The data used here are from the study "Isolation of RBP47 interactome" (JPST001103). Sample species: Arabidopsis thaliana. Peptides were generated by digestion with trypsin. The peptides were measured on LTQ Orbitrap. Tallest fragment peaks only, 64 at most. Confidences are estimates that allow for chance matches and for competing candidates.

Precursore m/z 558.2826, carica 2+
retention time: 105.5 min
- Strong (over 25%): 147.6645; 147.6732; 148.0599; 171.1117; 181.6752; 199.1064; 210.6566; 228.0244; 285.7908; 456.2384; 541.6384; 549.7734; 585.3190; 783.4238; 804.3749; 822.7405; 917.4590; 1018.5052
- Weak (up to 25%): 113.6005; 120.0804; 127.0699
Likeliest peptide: PTIDKLDGQE [confident]
Mods: none | Elemental formula: C47H78N12O19 | Monoisotopic mass: 1114.5506 Da | Error: +0.0 ppm | Cleavages seen: 5 of 9 | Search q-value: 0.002 | Protein match: Ribulose bisphosphate carboxylase large chain (rbcL, O03042) | Protein positions: 470-479 | Peptide ends: one end was not made by the enzyme | Residues the ladder does not order: D4-D7, G8-Q9
Ion assignments: 148.0599 = y1, 171.1117 = a2, 199.1064 = b2, 549.7734 = precursor-NH3^2, 783.4238 = b7, 804.3749 = y7, 917.4590 = y8, 1018.5052 = y9